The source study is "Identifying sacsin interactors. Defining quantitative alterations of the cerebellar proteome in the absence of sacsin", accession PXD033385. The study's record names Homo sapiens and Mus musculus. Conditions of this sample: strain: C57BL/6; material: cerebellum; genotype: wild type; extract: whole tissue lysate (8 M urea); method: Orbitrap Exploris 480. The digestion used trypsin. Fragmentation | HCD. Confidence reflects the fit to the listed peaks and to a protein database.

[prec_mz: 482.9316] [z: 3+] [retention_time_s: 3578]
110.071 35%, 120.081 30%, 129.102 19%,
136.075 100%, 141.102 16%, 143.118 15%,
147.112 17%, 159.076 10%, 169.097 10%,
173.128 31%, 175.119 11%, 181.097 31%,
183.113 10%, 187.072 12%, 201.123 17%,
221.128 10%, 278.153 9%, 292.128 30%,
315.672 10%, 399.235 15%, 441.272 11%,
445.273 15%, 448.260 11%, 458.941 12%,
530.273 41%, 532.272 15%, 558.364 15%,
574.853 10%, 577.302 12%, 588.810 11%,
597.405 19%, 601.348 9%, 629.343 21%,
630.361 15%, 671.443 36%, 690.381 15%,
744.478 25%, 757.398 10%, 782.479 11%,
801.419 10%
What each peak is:
y1-18 129.10
y1 147.11
y2 278.15
b3 399.24
y4 448.26
b4 530.27
y5 577.30
a5 601.35
b5 629.34
y6 690.38
b6 757.40
y7-17 801.42
Potential peptides:
1. RELMVQLEGLMK [99%]
Modifications: none
Theoretical neutral mass: 1445.7734 Da
Precursor error: -0.3 ppm
Backbone bonds with an ion: 8 of 11
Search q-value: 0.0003
Precursor neutral mass: 1445.773 Da
Residues the ladder does not order: R1-L3, G9-L10